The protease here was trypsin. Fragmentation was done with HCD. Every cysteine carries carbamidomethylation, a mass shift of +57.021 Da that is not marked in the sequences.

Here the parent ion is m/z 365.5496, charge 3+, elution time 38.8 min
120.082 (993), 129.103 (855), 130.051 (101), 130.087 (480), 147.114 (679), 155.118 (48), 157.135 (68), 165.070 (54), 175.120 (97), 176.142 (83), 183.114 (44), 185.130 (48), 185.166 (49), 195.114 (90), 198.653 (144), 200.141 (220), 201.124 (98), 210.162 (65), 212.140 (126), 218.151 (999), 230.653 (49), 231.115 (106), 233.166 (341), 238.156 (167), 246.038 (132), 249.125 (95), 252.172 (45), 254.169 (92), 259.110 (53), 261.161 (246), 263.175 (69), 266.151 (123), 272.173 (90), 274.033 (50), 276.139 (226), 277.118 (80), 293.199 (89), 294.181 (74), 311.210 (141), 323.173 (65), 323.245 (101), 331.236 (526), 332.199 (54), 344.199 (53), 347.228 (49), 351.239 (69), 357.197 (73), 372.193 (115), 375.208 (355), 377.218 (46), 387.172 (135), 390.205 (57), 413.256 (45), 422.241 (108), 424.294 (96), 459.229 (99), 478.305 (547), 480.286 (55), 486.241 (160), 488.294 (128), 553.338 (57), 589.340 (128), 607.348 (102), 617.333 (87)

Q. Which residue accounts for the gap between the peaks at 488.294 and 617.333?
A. The observed gap, 129.039, agrees with the residue mass of glutamate (E), 129.043.

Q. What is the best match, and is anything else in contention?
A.
* M(+15.99)KVLEFLAK (confidence 0.99)

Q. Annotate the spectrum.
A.
  147.11 y1
  218.15 y2
  331.24 y3
  478.31 y4
  607.35 y5
  276.14 b2
  375.21 b3
  488.29 b4
  617.33 b5
  129.10 y1-18
  130.09 y1-17
  200.14 y2-18
  201.12 y2-17
  589.34 y5-18
  212.14 b2-64
  259.11 b2-17
  311.21 b3-64
  357.20 b3-18
  424.29 b4-64
  553.34 b5-64
  157.14 internal LA-28
  185.13 internal LA
  233.17 internal FL-28
  249.13 internal EF-28
  261.16 internal FL
  277.12 internal EF
  332.20 internal FLA
  372.19 internal LEF-18
  390.21 internal LEF
  120.08 imm(F)

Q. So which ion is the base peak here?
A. m/z 218.151 corresponds to y2, i.e. the last 2 residues (AK), charge 1+.

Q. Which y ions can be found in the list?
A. y1, y2, y3, y4 and y5.

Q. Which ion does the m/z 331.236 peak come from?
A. The m/z 331.236 peak is y3, meaning the last 3 residues (LAK), charge 1+.

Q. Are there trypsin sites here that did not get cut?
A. The sequence shows 1: after K2.